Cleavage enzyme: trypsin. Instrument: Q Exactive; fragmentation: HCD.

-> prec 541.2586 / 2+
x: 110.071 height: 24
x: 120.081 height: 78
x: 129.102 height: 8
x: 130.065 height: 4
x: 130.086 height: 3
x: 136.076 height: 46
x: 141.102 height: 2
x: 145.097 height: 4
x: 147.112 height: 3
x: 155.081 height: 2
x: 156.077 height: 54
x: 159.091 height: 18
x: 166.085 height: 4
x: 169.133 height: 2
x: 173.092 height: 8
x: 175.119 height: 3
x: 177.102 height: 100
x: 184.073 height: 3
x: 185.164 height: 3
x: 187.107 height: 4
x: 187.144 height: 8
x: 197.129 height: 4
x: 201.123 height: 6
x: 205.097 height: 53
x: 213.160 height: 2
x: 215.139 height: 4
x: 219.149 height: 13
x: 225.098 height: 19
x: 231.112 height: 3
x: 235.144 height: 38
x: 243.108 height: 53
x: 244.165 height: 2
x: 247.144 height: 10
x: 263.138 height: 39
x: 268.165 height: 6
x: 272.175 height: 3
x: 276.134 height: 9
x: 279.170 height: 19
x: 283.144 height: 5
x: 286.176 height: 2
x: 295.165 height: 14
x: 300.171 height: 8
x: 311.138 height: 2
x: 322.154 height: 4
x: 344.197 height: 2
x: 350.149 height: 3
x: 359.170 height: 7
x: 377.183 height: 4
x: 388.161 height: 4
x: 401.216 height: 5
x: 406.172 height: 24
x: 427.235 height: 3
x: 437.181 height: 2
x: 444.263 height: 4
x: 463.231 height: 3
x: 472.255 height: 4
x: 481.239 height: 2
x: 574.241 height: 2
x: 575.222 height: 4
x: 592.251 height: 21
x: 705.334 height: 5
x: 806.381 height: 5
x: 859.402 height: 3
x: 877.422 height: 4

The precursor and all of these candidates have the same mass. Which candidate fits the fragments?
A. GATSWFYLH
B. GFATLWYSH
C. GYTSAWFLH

Answer: B, GFATLWYSH. Ion types: b and y; matched: 1 for A, 10 for B and 1 for C.

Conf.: 0.99
Annotated peaks: {"110.071": "imm(H)", "120.081": "imm(F)", "136.076": "imm(Y)", "145.097": "internal AT-CO", "155.081": "internal AT-H2O", "156.077": "y1", "159.091": "imm(W)", "173.092": "internal AT", "177.102": "a2", "187.144": "internal TL-CO", "197.129": "internal TL-H2O", "205.097": "b2", "215.139": "internal TL", "225.098": "y2-H2O", "243.108": "y2", "268.165": "internal ATL-H2O", "272.175": "internal LW-CO", "276.134": "b3", "286.176": "internal ATL", "300.171": "internal LW", "322.154": "internal WY-CO", "350.149": "internal WY", "359.170": "b4-H2O", "377.183": "b4", "388.161": "y3-H2O", "401.216": "internal TLW", "406.172": "y3", "437.181": "internal WYS", "463.231": "internal LWY", "472.255": "b5-H2O", "574.241": "y4-H2O", "592.251": "y4", "705.334": "y5", "806.381": "y6", "859.402": "y7-H2O", "877.422": "y7"}